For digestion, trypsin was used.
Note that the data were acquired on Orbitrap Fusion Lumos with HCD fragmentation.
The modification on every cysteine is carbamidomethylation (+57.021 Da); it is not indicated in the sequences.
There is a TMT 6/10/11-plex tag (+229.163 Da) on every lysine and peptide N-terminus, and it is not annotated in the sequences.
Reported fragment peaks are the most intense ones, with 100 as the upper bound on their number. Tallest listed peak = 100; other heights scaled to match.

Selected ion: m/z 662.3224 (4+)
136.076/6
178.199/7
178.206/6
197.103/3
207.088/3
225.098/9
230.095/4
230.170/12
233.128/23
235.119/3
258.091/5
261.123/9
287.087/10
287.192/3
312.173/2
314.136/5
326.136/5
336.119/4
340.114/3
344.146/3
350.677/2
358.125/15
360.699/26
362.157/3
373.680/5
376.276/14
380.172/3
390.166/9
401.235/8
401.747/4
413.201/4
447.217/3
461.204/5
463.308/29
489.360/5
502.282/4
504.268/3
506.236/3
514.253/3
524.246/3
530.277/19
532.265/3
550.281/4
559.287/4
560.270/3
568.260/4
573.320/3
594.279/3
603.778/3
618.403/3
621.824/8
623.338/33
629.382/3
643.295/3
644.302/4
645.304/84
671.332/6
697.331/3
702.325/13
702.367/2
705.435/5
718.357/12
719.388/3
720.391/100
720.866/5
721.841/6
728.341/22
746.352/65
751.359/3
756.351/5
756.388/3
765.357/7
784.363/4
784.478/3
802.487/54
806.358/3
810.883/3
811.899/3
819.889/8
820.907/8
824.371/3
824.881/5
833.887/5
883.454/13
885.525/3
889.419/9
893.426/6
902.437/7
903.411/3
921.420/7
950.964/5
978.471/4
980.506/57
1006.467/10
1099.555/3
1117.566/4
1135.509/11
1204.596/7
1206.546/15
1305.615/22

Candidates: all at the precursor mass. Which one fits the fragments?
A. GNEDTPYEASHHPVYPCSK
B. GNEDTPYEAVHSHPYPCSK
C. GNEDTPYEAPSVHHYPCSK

Answer B: GNEDTPYEAVHSHPYPCSK.

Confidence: 99%
Fragment matches: 136.076: Y immonium; 197.103: internal HS-CO; 207.088: internal HS-H2O; 225.098: internal HS; 230.095: internal PC-CO; 230.170: cleaved tag; 233.128: internal PY-CO; 235.119: internal HP; 258.091: internal PC; 261.123: internal PY; 287.192: b1; 312.173: y3²⁺; 314.136: internal DTP; 344.146: internal HSH-H2O; 360.699: y4²⁺; 362.157: internal HSH; 376.276: y1; 390.166: internal PYE; 401.235: b2; 461.204: internal PYEA; 463.308: y2; 502.282: a3; 530.277: b3; 550.281: y7-H2O²⁺; 559.287: y7²⁺; 560.270: internal PYEAV; 623.338: y3; 645.304: b4; 671.332: y9²⁺; 697.331: internal PYEAVH; 718.357: a5; 720.391: y4; 720.866: y10²⁺; 721.841: b11²⁺; 728.341: b5-H2O; 746.352: b5; 756.351: b12-H2O²⁺; 756.388: y11²⁺; 765.357: b12²⁺; 811.899: y12-H2O²⁺; 820.907: y12²⁺; 824.881: b13-H2O²⁺; 833.887: b13²⁺; 883.454: y5; 893.426: y13-H2O²⁺; 902.437: y13²⁺; 950.964: y14²⁺; 978.471: a7; 980.506: y6; 1006.467: b7; 1099.555: y7-H2O; 1117.566: y7; 1135.509: b8; 1204.596: y8; 1206.546: b9; 1305.615: b10